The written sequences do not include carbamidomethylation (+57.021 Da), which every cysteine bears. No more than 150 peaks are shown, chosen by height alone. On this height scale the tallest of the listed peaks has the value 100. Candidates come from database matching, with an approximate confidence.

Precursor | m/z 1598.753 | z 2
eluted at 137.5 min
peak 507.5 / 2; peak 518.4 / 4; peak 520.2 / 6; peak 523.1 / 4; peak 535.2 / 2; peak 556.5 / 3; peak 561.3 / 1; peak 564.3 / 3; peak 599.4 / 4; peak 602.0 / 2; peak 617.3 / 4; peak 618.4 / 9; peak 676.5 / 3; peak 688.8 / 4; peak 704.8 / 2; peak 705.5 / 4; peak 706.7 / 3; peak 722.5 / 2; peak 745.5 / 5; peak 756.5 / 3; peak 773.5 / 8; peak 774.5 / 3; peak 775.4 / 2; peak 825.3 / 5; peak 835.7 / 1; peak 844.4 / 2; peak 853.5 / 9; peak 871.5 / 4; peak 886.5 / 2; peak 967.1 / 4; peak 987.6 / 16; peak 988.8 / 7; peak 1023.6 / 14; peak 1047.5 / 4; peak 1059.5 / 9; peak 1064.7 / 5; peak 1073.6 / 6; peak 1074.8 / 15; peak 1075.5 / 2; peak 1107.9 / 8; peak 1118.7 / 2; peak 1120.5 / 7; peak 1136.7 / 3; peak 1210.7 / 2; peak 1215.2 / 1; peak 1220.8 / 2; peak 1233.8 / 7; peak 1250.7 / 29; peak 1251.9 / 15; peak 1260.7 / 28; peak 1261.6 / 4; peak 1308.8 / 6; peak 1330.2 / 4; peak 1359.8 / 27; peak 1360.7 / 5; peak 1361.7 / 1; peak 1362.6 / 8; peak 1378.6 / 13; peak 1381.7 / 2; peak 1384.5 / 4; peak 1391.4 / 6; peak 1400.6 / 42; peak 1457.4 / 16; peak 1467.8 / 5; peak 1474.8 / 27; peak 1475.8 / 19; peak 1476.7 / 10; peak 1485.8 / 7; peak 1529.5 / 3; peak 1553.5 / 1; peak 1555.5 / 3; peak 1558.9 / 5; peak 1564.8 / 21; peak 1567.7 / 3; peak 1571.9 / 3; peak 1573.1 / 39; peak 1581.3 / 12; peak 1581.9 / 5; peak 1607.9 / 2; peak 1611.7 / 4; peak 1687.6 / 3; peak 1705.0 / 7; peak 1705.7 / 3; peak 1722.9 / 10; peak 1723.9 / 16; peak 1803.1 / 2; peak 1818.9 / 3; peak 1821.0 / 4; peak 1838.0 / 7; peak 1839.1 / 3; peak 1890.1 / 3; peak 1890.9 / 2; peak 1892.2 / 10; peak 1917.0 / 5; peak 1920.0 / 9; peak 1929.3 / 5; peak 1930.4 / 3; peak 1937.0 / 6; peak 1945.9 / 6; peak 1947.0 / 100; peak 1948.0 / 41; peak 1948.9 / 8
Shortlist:
* NLGIHVASPVFDGANDDDVWSTIEEAGMAR(+10.01)	confident
Mods: a heavy SILAC label on R30; Share of listed intensity explained: 52%; Bond coverage: 12 of 29; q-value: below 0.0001; Protein: DNA-directed RNA polymerase subunit beta (rpoB, A6QEJ4); Protein's organism: Staphylococcus aureus; Stretches of unproven order: N1-I4, H5-A7, S8-D12, G13-A14, N15-D16, E24-R30
Fragment annotation: 518.4: b5-NH3+ | 705.5: b7+ | 773.5: y7+ | 871.5: b9-H2O+ | 886.5: y8+ | 987.6: y9+ | 1074.8: y10+ | 1118.7: b11-NH3+ | 1233.8: b12-NH3+ | 1250.7: b12+ | 1251.9: b12+ isotope | 1260.7: y11+ | 1261.6: y11+ isotope | 1359.8: y12+ | 1400.6: y26++ | 1474.8: y13+ | 1475.8: y13+ isotope | 1571.9: y14-H2O+ | 1607.9: b16+ | 1722.9: b17+ | 1818.9: y16+ | 1821.0: b18-NH3+ | 1838.0: b18+ | 1839.1: b18+ isotope | 1920.0: b19-NH3+ | 1937.0: b19+ | 1947.0: y18+ | 1948.0: y18+ isotope

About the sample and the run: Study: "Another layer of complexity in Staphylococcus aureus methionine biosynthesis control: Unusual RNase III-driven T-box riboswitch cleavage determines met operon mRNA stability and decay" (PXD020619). The sample was obtained from Staphylococcus aureus subsp. aureus str. Newman. Digested with trypsin. These are CID spectra. Fragments were measured at unit resolution, so match them within 0.5 m/z.